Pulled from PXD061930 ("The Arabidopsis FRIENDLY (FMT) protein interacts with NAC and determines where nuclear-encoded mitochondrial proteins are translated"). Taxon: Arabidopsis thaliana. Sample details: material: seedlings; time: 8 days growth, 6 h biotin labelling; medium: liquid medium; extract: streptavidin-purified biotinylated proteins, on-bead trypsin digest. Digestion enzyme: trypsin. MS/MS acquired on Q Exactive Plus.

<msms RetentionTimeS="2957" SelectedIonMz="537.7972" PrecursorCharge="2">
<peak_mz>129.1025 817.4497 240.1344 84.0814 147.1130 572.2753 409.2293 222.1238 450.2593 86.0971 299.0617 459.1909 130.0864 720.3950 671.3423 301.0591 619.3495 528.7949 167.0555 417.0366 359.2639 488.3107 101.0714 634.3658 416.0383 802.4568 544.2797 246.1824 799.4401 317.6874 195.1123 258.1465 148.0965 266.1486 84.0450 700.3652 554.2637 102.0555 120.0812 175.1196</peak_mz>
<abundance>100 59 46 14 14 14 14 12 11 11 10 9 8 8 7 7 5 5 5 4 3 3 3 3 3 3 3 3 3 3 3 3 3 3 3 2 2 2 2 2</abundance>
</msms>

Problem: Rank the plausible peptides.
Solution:
#1 EKPTMELVK [high, 99%]

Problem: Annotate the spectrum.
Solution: 84.0450 imm(E-H2O), 84.0814 imm(K-NH3), 86.0971 imm(L/I), 102.0555 a1+, 129.1025 y1-H2O+, 130.0864 y1-NH3+, 147.1130 y1+, 240.1344 b2-H2O+, 246.1824 y2+, 258.1465 b2+, 359.2639 y3+, 409.2293 y7++, 459.1909 int PTME, 488.3107 y4+, 528.7949 precursor-H2O++, 572.2753 int PTMEL, 619.3495 y5+, 671.3423 int PTMELV, 720.3950 y6+, 799.4401 y7-H2O+, 817.4497 y7+

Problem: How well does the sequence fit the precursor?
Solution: Theoretical m/z = 537.7968, thus error = +0.7 ppm.

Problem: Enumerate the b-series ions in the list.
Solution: b2.

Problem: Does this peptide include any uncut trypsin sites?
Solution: Zero.